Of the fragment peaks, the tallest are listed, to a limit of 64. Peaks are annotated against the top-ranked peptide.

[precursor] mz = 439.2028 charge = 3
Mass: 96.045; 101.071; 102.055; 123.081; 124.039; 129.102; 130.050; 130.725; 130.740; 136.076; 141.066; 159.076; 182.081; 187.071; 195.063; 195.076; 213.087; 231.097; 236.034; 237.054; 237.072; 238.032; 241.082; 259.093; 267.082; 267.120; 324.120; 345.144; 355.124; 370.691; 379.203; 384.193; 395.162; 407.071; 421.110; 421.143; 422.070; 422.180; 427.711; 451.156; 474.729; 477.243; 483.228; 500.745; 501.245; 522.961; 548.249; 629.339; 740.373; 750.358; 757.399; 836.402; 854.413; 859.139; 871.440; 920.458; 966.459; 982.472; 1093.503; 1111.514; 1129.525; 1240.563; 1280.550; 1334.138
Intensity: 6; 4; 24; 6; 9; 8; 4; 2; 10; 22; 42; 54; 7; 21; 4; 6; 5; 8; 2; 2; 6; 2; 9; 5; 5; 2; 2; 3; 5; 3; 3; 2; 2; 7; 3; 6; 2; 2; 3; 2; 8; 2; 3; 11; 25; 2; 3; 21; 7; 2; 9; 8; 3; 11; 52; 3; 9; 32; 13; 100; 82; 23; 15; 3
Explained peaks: 1111.514 (y8-18), 1129.525 (y8), 159.076 (a2), 871.440 (y6), 982.472 (y7-18), 501.245 (y3), 102.055 (immonium E), 1240.563 (y9-18), 136.076 (immonium Y), 187.071 (b2), 629.339 (y4), 500.745 (y7^2), 241.082 (EE-18 internal), 757.399 (y5), 231.097 (EE-28 internal), 182.081 (y1), 740.373 (y5-17), 259.093 (EE internal), 101.071 (immonium Q), 854.413 (y6-17), 379.203 (y5^2), 345.144 (y2), 370.691 (y5-17^2), 427.711 (y6-17^2)
Rank 1: GEEENQKRYY (confidence 0.99)
Modifications: none | Elemental formula: C56H82N16O21 | Precursor mass error: +1.9 ppm | Bonds covered: 8 of 9 | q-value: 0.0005 | Source protein: ATPase family AAA domain-containing protein 2 (ATAD2, Q6PL18) | Protein positions: 286-295 | Protein's organism: Homo sapiens | Order not fixed by the main ion series: G1-E2

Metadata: The sample was obtained from Homo sapiens. The peptides went into the measurement without being digested by a protease. The experiment used Q Exactive HF as its mass spectrometer.